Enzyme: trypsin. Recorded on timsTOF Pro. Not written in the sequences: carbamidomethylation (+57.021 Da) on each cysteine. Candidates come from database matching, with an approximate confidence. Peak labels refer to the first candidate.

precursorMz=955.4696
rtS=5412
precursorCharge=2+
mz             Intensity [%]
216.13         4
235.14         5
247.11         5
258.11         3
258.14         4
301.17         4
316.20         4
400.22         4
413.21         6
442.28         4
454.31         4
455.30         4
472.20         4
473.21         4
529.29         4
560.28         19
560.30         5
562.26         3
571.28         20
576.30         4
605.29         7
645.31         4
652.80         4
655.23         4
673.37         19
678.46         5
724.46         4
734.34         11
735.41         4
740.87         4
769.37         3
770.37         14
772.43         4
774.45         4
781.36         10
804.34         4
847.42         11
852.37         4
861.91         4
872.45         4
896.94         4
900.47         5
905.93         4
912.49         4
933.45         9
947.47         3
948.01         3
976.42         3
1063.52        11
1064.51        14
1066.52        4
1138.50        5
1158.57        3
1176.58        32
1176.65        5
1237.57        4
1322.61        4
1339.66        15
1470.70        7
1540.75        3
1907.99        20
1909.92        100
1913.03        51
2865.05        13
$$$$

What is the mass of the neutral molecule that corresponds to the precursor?
1908.925 Da, which is the difference m/z − 1.00728 multiplied by 2.

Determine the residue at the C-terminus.
That is lysine (K).

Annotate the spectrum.
413.21	y(3) +EHK
560.28	y(4) +F
673.37	y(5) +L
772.43	y(6) +V
1063.52	y(8) +MC
1176.58	y(9) +L
1339.66	y(10) +Y
770.37	y(12)^2 +AE
905.93	y(15)^2 +AEA
571.28	b(6)
734.34	b(7) +Y
847.42	b(8) +L
1138.50	b(10) +MC
1237.57	b(11) +V
1158.57	y(9)-18
1322.61	y(10)-17
861.91	y(14)-17^2
896.94	y(15)-18^2
1909.92	prec
1064.51	y(8) 13C

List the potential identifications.
VAEAAEYLMCVLFEHK, 0.99

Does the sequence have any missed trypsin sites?
No missed sites.

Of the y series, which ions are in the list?
y3, y4, y5, y6, y8, y9, y10, y12 and y15.

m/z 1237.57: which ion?
The peak at m/z 1237.57 is assigned to b(11), which represents the first 11 residues (VAEAAEYLMCV), charge 1+.

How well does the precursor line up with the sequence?
theoretical_mz=955.4630; error=+6.9 ppm.